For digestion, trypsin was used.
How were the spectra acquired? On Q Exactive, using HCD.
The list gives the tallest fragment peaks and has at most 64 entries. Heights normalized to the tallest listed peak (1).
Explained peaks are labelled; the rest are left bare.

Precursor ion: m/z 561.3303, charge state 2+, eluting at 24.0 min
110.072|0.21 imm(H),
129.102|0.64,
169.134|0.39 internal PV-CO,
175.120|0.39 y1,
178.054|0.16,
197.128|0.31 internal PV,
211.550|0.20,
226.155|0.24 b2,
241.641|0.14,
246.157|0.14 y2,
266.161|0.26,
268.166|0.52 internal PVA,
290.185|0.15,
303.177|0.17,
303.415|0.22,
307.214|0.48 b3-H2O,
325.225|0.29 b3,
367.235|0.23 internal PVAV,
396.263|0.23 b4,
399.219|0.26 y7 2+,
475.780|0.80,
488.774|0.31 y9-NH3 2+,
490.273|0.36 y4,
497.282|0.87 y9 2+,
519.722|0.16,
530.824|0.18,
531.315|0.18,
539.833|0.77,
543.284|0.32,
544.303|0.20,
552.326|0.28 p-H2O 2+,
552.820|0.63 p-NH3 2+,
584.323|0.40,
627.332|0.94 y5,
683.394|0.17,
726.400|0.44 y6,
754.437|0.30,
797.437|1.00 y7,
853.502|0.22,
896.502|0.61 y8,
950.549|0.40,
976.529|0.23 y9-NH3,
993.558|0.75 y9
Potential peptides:
1) KPVAVHSR(cit)AR [90%]
Chemical formula: C48H84N18O13
Intensity explained: 63%
Bond coverage: 8 of 9
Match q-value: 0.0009
Observed mass: 1120.646 Da
Residues the ladder does not order: S7-R8